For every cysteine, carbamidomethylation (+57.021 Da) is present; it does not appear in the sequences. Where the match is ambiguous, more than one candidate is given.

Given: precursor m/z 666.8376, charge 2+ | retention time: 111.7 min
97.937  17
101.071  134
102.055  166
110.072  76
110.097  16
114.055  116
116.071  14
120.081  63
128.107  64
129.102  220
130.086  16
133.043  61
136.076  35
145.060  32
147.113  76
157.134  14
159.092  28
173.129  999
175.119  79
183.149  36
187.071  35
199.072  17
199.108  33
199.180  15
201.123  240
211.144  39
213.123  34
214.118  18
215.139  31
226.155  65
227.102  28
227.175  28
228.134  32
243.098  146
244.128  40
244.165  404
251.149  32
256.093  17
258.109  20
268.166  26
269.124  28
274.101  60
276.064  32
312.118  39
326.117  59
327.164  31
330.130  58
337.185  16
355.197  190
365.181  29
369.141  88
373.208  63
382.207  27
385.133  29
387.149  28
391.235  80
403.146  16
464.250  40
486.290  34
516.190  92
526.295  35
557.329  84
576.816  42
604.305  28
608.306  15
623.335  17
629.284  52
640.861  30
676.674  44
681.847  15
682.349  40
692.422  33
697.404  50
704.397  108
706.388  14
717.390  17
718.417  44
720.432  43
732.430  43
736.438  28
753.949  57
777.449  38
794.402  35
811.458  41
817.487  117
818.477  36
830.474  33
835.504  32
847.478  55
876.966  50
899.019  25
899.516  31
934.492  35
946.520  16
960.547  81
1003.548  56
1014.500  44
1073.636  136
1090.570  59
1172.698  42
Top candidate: [+42.0106]-AESGELFAIEPK
Conf.: 99%
Competing matches: none
Formula: C60H93N13O21; Calculated monoisotopic mass: 1331.6609 Da; Share of listed intensity explained: 38%; Bonds covered: 11 of 11; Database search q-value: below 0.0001; Source protein: UBP-type domain-containing protein (NEMVEDRAFT_v1g239997, A7RQL5); Neutral mass: 1331.661 Da; Order not fixed by the main ion series: none
Fragment annotation:
- 147.113: y1
- 244.165: y2
- 373.208: y3
- 486.290: y4
- 557.329: y5
- 704.397: y6
- 817.487: y7
- 946.520: y8
- 1003.548: y9
- 1090.570: y10
- 114.055: b1
- 243.098: b2
- 330.130: b3
- 387.149: b4
- 516.190: b5
- 629.284: b6
- 129.102: y1-H2O
- 130.086: y1-NH3
- 226.155: y2-H2O
- 355.197: y3-H2O
- 312.118: b3-H2O
- 369.141: b4-H2O
- 256.093: internal ESG-H2O
- 274.101: internal ESG
- 403.146: internal ESGE
- 102.055: imm E
- 120.081: imm F
Likely also present: TVSGVNGPLVILDNVKFPK [z=3] - b2 201.123, y3 391.235, y8 960.547, y9 1073.636, y10 1172.698

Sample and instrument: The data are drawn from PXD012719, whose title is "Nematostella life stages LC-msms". The biological source of the sample is Nematostella vectensis. Digestion enzyme: trypsin. These are HCD spectra acquired on Q Exactive.